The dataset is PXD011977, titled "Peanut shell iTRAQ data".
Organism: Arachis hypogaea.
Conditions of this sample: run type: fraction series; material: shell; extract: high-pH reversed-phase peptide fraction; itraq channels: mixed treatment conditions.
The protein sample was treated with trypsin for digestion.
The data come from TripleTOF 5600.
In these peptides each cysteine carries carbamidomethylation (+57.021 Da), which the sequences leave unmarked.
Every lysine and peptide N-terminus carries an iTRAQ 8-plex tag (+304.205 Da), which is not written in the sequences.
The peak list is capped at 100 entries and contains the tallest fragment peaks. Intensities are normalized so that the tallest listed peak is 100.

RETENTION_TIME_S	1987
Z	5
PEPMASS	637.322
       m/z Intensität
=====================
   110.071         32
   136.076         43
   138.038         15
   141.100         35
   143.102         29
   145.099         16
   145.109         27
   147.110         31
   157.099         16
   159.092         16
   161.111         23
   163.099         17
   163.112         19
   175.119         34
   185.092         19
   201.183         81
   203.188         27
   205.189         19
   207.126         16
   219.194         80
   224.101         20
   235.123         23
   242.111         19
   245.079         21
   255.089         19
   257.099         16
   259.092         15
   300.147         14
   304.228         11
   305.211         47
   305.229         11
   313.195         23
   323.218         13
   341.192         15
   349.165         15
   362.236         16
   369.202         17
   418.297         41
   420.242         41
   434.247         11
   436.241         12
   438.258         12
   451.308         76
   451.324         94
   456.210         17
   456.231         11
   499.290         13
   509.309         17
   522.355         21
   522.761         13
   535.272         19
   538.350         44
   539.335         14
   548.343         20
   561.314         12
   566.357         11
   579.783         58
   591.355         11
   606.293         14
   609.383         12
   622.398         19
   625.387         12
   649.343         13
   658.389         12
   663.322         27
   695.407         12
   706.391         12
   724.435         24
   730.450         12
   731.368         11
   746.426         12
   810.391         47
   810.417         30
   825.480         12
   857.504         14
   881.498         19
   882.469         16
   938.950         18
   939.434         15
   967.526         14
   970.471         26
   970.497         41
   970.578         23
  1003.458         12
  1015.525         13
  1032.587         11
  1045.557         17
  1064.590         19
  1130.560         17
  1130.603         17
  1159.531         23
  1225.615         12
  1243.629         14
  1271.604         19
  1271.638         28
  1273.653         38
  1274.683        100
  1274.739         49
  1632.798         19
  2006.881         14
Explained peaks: 110.071 = Imm-H, 305.211 = cleaved tag, 349.165 = int(PHN), 420.242 = b1, 451.324 = y1, 456.210 = int(PSGVD), 522.761 = b7++, 535.272 = b2, 538.350 = y2, 561.314 = int(PHNIV), 579.783 = b8++, 606.293 = b3, 609.383 = y3, 663.322 = b4, 706.391 = y4-H2O, 810.391 = b5, 938.950 = b14++, 967.526 = y7, 1003.458 = b15++, 1064.590 = y8, 1271.638 = b9, 1632.798 = b12
Best candidate: N(+0.98)N(+0.98)AGFPHNIVFDEDEIPSGVDASK
Probability: 99%
Explained intensity: 26% | Order not shown by the fragments: P6-H7, V10-D12, E13-D14, S18-D21